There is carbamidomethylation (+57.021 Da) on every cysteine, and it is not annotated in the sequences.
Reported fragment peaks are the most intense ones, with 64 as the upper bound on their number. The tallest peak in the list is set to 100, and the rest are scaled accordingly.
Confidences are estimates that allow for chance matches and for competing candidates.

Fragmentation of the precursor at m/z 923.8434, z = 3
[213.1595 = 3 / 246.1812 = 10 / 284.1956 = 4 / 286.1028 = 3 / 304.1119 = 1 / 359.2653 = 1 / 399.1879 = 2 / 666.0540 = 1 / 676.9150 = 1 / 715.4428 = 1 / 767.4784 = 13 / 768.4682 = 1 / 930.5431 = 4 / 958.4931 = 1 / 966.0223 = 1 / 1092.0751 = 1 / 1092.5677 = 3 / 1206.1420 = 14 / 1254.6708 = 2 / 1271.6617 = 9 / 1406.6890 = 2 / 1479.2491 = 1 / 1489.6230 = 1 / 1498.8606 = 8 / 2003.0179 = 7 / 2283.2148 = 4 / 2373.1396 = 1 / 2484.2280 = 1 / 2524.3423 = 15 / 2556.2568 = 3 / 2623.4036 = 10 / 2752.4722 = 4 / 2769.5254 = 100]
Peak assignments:
* 246.1812 = y2 +VK
* 359.2653 = y3 +L
* 715.4428 = y7
* 1498.8606 = y14
* 767.4784 = b7
* 930.5431 = b8 +Y
* 1271.6617 = b11 +PED
* 1092.0751 = b20(2+)
* 1206.1420 = b22(2+) +VE
* 2524.3423 = b23 +L
* 2623.4036 = b24 +V
* 2769.5254 = precursor
* 213.1595 = internal IV
* 284.1956 = internal VIA
Proposed sequence: RIVVIADYPEDGTQLLRDAGVELVK - highly likely, 90%
PTMs: none
Chemical formula: C123H205N33O39
Precursor mass error: +0.4 ppm
Bond coverage: 8 of 24
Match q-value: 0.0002
Source protein: Putative CMP/dCMP deaminase zinc-binding (NVIE_018420, A0A060HKT7)
Location: 160-184
Taxon: Nitrososphaera viennensis
Neutral mass: 2768.508 Da

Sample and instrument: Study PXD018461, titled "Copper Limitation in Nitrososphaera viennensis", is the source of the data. The sample was sourced from Nitrososphaera viennensis EN76. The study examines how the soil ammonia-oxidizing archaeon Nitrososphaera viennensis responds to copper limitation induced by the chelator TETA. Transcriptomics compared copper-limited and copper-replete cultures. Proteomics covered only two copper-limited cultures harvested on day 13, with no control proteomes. Sample conditions: strain: EN76; material: cells; treatment: copper limitation (TETA chelator); time: 13 days; extract: TRIzol protein extract. Proteolysis: trypsin. Acquisition instrument: Q Exactive Plus. The peak lists were processed by MaxQuant, which moves fragments of known charge to their 1+ m/z.